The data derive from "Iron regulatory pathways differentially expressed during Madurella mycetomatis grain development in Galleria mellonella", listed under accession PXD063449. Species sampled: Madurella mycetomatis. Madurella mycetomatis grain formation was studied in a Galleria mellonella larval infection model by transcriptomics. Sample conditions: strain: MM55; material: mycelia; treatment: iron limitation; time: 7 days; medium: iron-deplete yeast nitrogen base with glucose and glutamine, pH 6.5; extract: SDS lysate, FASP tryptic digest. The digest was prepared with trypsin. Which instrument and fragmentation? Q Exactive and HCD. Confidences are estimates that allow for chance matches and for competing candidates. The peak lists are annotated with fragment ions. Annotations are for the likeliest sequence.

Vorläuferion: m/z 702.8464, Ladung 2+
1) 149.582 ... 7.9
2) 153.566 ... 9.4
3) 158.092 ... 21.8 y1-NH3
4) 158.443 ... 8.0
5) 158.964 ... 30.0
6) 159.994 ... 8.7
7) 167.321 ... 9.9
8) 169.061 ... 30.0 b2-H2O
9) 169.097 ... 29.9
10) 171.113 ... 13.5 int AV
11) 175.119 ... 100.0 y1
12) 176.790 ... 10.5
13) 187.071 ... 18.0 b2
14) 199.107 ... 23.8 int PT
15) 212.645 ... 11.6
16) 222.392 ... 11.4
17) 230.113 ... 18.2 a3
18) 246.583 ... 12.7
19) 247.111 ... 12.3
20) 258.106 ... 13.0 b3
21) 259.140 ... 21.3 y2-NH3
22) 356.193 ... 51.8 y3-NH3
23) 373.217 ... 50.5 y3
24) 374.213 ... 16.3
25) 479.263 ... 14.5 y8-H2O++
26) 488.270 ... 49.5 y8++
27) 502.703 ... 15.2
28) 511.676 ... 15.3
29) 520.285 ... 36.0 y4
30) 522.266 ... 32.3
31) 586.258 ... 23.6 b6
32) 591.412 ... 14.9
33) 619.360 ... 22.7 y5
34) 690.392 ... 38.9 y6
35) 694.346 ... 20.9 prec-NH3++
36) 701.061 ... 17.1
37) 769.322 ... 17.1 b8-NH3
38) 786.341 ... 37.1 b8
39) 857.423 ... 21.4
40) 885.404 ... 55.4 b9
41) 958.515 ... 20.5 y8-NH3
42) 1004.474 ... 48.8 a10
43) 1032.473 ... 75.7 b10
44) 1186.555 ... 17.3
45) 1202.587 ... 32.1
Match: (ac)-SGAGDREAVFPTR
Match probability: 99%
Next best: none
PTMs: acetylation on the N-terminus; Chemical formula: C59H93N19O21; Precursor error: -0.8 ppm; Intensity explained: 70%; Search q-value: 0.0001; From protein: V-type proton ATPase subunit D (MMYC01_205232, A0A175W099); Residues: 2-14; Protein's organism: Madurella mycetomatis; Observed mass: 1403.678 Da